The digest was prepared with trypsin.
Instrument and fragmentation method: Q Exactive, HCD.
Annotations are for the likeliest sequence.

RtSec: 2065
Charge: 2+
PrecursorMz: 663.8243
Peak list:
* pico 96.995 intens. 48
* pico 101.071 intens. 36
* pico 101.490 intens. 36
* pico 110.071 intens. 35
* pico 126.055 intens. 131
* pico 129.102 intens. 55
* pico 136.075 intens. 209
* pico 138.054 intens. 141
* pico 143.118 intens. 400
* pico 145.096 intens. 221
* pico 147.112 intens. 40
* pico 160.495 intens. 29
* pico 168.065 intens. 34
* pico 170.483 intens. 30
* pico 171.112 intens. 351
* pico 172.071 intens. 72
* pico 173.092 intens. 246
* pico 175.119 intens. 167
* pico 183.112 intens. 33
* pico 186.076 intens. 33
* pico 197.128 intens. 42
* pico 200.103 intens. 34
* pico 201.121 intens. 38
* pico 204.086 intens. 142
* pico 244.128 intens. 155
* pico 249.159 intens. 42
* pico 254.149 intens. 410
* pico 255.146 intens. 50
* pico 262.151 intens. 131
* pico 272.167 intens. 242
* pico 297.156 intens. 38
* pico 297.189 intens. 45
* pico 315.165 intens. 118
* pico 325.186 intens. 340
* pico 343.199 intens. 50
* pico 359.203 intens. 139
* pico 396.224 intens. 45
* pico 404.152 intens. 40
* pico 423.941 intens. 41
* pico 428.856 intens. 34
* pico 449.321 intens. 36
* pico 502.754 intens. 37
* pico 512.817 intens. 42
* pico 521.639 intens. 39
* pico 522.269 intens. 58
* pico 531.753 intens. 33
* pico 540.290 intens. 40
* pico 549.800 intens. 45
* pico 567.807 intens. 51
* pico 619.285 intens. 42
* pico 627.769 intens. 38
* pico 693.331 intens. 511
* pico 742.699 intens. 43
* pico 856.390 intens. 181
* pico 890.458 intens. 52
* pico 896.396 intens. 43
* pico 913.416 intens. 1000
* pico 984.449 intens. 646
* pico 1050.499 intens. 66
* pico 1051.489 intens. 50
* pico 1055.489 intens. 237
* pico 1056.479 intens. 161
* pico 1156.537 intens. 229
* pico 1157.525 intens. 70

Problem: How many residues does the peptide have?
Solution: It contains 13 residues.

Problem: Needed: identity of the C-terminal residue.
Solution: R, that is, arginine.

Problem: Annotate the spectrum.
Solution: 175.119 y1, 359.203 y3, 522.269 y4, 693.331 y6, 856.390 y7, 913.416 y8, 984.449 y9, 1156.537 y11, 171.112 b2, 343.199 b4, 1055.489 b11, 255.146 y2-NH3, 619.285 y5-NH3, 896.396 y8-NH3, 254.149 b3-H2O, 325.186 b4-H2O, 396.224 b5-H2O, 143.118 a2, 145.096 internal-TA-CO, 172.071 internal-GN, 173.092 internal-TA, 183.112 internal-VT-H2O, 200.103 internal-AAG, 201.121 internal-VT, 244.128 internal-TAA, 136.075 imm. Y

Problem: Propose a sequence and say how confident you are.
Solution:
  AVTAAGYGNYSPR (very strong, 99%)

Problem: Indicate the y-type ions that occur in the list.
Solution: y1, y3, y4, y6, y7, y8, y9 and y11.

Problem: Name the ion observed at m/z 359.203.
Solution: m/z 359.203, ion y3, the last 3 residues (SPR), charge 1+.

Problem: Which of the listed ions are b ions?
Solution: b2, b4 and b11.

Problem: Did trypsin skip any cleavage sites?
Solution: Missed sites: 0.